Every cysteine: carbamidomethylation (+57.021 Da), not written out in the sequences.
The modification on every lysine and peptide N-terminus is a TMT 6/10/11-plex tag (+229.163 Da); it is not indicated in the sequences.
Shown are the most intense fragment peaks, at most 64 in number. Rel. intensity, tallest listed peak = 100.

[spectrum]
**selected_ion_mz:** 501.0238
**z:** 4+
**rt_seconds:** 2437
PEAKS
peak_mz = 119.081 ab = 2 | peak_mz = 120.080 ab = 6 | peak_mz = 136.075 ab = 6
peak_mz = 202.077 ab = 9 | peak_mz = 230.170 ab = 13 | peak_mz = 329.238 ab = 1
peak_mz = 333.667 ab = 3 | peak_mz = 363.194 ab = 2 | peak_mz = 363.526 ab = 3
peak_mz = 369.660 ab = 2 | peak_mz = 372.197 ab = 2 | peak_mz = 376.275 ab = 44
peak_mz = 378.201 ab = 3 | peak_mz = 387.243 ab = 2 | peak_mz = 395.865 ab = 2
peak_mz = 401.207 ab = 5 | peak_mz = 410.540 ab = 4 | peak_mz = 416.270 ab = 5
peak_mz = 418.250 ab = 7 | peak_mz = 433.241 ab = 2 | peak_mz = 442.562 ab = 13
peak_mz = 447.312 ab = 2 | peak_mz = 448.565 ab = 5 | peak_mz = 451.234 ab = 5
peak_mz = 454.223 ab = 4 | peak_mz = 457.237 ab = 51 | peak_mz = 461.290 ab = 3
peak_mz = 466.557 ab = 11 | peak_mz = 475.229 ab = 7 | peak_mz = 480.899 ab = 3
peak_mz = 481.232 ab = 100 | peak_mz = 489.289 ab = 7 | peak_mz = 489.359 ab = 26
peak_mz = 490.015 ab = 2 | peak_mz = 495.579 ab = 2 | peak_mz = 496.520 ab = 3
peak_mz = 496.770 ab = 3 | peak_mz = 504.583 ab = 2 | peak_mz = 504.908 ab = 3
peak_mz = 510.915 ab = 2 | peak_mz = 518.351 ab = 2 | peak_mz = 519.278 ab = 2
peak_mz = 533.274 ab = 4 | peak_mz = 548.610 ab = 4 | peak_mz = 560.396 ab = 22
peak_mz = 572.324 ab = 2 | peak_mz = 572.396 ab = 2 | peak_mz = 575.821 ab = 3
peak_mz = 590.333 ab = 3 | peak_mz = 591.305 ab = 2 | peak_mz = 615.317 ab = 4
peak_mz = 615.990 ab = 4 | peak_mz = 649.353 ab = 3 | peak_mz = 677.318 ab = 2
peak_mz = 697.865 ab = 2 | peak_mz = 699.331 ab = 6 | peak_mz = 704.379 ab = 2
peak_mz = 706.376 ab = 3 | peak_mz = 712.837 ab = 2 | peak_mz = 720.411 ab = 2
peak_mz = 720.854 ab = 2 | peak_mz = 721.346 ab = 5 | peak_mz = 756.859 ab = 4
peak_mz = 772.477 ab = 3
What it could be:
1. TSATNFLLNPDALK plus a calcium ion in place of two protons (+37.947 Da), site not determined	good, 90%
Neutral mass: 2000.066 Da
Matched peaks: Imm-F 120.08, intact tag 230.17, y1 376.28, b2 418.25, y6-NH3++ 454.22, a3 461.29, b3 489.29, y2 489.36, prec-H2O++++ 496.52, prec-NH3++++ 496.77, y7++ 519.28, y3 560.40, b4-H2O 572.32, y8++ 575.82, b4 590.33, y9++ 649.35, y10-NH3++ 697.87, b5 704.38, y10++ 706.38

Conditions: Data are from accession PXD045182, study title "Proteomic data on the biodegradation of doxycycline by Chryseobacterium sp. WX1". Sample: Chryseobacterium sp. P567. Experimental condition: strain: WX1; material: cells; time: 24 h; medium: doxycycline degradation medium. The peptides come from proteins digested with trypsin. The measurements used Orbitrap Exploris 480 as the mass spectrometer and HCD for fragmentation.